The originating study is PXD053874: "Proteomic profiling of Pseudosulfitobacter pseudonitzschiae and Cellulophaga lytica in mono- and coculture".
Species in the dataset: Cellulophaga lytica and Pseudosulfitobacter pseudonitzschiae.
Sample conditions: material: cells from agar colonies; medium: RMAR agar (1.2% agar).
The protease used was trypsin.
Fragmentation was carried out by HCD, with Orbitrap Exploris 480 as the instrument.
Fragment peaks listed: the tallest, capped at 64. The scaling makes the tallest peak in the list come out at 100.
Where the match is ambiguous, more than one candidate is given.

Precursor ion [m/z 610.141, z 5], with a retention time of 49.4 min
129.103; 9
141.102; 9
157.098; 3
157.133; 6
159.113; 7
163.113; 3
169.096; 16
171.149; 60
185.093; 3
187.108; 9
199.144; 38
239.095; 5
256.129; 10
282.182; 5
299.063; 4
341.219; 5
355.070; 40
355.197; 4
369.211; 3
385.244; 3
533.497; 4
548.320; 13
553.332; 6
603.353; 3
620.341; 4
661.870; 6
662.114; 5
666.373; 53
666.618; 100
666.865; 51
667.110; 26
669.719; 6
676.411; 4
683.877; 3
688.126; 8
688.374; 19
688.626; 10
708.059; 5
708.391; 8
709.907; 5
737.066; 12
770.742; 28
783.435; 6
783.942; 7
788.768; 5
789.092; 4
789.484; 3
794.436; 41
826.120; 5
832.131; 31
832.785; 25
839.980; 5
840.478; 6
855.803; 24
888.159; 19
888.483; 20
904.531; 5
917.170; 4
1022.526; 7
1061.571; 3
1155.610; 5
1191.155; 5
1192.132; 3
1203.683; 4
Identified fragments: 171.149 a2, 794.436 y21^3, 199.144 b2, 832.131 y22^3, 770.742 y20^3, 855.803 y23^3, 888.159 y24^3, 548.320 y4, 737.066 y19^3, 256.129 int(SPA), 708.391 y18^3+i, 783.942 y13^2+i, 840.478 y14^2+i, 783.435 y13^2, 669.719 y17^3, 553.332 b6, 282.182 int(PAI), 709.907 y12^2, 839.980 y14^2, 1191.155 y21^2, 708.059 y18^3, 1155.610 y20^2, 917.170 y25^3, 676.411 y5, 1203.683 y10, 355.197 int(VSPA), 789.484 y6, 1061.571 y18^2, 385.244 b4, 369.211 int(SPAI)
Match: VVVSPAIATSDAEKIFSKGVEEIKPYLR
Reliability: fairly high, 90%
Modified residues: none
Explained intensity: 43%
Cleavages seen: 17 of 27
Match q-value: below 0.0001
Taxon: Cellulophaga lytica
Precursor neutral mass: 3045.669 Da